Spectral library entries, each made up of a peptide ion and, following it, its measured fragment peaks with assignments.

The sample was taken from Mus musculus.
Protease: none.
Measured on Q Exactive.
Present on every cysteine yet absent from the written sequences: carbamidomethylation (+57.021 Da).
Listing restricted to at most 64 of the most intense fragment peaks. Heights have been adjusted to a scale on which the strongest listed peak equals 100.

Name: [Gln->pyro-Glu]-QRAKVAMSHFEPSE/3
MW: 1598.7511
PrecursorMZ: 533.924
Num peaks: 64
102.055 8 imm(E)
110.072 10 imm(H)
120.081 36 imm(F)
129.103 14
130.050 7 y1-H2O
131.082 2
136.076 5
148.060 20 y1
157.097 4 int PS-CO
162.091 2
167.081 2 int PS-H2O
182.081 1
185.092 6 int PS
207.113 6
217.081 2 y2-H2O
221.085 1
225.043 2
225.098 2 int SH
235.091 7 y2
239.095 4
268.140 2 b2
269.678 3
277.118 2 int FE
283.674 2 b5^2
314.135 4 y3-H2O
331.508 1
332.145 18 y3
374.171 2 int FEP
467.278 3 b4
478.749 1
504.771 1
527.916 2 precursor-H2O^3
547.284 1
547.782 2
548.330 2 b5-H2O
561.280 2 b10-H2O^2
590.336 4
608.345 1
609.383 4
625.350 2
630.103 3
645.362 1
768.411 2 b7
855.450 2 b8
946.501 3
957.472 2
964.511 17 a9
974.498 6 b9-H2O
992.494 43 b9
1111.581 19 a10
1139.571 33 b10
1179.164 3
1214.681 15
1240.625 14 a11
1250.607 6 b11-H2O
1258.196 16
1268.619 100 b11
1365.665 35 b12
1416.683 2
1434.691 16 b13-H2O
1452.698 11 b13
2062.151 7
2149.178 6
2190.244 5
Confidence in the match: confident

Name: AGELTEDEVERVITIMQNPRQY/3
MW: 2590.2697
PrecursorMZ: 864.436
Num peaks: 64
101.069 9 a2
102.055 14 imm(E)
104.053 6 imm(M)
110.071 16
120.081 37
129.066 14 b2
129.102 50
136.076 28 imm(Y)
138.055 5
141.102 5
159.092 8
173.129 5
187.144 5 int LT-CO
197.128 6 int LT-H2O
199.107 8
201.123 7
212.103 4 int NP
215.138 10 int LT
226.154 5
227.102 6
230.113 5 a3
243.134 6 int EL
246.096 4
258.108 24 b3
311.170 5
324.228 4
358.112 5
371.191 6 b4
373.135 6
400.123 5
554.393 7
563.293 15 y4
634.392 6
677.335 10 y5
805.396 13 y6
819.421 5 b15-H2O^2
873.979 6 y14^2
874.465 4
936.434 18 y7
938.484 4 y15^2
969.488 5
1021.526 5
1049.527 7 y8
1050.516 8
1053.537 5
1060.526 5 y17^2
1061.517 8
1071.523 5
1112.538 8
1150.575 17 y9
1167.585 6 y19^2
1229.560 21 b11
1263.628 4 y10
1328.613 11 b12
1518.816 6 y12
1524.736 14 b14-H2O
1840.915 6
1875.960 13 y15
1990.993 27 y16
2120.044 31 y17
2203.068 8 y18-H2O
2219.083 6
2221.080 100 y18
2334.163 16 y19
Confidence in the match: probable